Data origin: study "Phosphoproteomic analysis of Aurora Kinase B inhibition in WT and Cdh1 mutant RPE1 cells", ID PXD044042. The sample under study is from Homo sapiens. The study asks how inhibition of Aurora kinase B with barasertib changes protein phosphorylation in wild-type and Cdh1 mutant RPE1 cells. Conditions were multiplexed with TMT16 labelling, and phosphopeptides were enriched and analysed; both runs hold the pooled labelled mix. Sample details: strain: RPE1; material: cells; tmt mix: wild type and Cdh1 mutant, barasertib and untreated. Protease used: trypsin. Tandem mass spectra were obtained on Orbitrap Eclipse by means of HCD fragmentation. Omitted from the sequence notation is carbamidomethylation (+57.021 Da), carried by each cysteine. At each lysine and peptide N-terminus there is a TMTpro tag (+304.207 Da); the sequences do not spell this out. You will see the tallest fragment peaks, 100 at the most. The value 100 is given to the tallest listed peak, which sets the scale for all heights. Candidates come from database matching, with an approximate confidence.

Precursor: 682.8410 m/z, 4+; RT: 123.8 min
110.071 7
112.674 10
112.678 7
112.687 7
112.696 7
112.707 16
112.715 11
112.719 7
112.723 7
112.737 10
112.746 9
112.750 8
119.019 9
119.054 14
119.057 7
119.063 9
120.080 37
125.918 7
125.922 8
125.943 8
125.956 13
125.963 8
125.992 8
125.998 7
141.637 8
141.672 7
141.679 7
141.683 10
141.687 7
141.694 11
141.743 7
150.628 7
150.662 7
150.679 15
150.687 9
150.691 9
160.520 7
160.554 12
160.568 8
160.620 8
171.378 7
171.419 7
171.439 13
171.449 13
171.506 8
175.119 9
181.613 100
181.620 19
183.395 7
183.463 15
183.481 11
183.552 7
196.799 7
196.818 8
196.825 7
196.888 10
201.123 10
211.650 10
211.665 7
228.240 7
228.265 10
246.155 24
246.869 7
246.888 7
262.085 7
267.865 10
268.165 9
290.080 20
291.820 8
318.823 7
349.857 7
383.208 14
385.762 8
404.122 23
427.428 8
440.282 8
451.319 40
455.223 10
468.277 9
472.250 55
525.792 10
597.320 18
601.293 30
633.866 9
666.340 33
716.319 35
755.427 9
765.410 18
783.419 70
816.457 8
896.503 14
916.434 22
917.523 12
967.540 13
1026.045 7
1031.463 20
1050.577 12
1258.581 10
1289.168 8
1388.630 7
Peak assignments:
175.119  y1
246.155  y2
472.250  y4
601.293  y5
716.319  y6
916.434  y8
1031.463  y9
1258.581  y11
468.277  b1
597.320  b2
783.419  b4
896.503  b5
967.540  b6
455.223  y4-NH3
666.340  b3-H2O
765.410  b4-H2O
1050.577  b7-H2O
440.282  a1
755.427  a4
404.122  internal-CEN
Hits:
#1 YESVIATLCENLDSLDEPEAR (99%)
Chemical formula: C110[13C]7H187N27[15N]2O43S; Precursor mass error: +4.2 ppm; Stretches of unproven order: S3-V4, T7-E10, N11-L12, S14-L15, P18-E19